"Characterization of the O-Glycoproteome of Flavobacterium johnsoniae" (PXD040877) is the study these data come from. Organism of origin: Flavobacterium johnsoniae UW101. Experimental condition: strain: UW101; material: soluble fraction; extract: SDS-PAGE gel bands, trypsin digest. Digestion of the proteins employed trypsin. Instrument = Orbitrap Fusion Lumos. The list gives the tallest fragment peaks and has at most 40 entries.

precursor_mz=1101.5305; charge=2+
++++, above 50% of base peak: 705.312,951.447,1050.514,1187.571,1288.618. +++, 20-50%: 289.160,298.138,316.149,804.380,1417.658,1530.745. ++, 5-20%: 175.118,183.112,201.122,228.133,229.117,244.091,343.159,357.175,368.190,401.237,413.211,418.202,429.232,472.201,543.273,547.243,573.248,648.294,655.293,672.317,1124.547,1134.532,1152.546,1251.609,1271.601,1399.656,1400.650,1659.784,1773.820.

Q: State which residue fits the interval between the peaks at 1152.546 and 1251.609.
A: The interval measures 99.063 and matches valine (V), residue mass 99.068.

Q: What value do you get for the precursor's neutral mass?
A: It comes to 2201.046 Da, via (m/z − 1.00728) × 2.

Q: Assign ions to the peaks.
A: 175.118 y1 +R, 289.160 y2 +N, 418.202 y3 +E, 547.243 y4 +E, 648.294 y5 +T, 705.312 y6 +G, 804.380 y7 +V, 951.447 y8 +F, 1050.514 y9 +V, 1187.571 y10 +H, 1288.618 y11 +T, 1417.658 y12 +E, 1530.745 y13 +L, 1659.784 y14 +E, 1773.820 y15 +N, 201.122 b2 +VT, 316.149 b3 +D, 429.232 b4 +I, 543.273 b5 +N, 672.317 b6 +E, 1152.546 b10, 1251.609 b11 +V, 1271.601 y11-NH3, 1399.656 y12-H2O, 183.112 b2-H2O, 298.138 b3-H2O, 655.293 b6-NH3, 1134.532 b10-H2O, 401.237 a4, 1124.547 a10, 228.133 int(IN), 229.117 int(DI), 244.091 int(NE), 343.159 int(DIN), 357.175 int(INE), 472.201 int(DINE), 1400.650 y12-H2O M+1

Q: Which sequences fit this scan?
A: VTDINELETHVFVGTEENR
Probability: 99%

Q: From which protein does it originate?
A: Lycopene beta and epsilon cyclase (Fjoh_0926, A5FLG7), residues 121 to 139.

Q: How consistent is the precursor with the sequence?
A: Computed m/z 1101.5373, giving -6.2 ppm error.

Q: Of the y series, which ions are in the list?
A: y1, y2, y3, y4, y5, y6, y7, y8, y9, y10, y11, y12, y13, y14 and y15.

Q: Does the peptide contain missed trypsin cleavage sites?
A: No missed cleavages.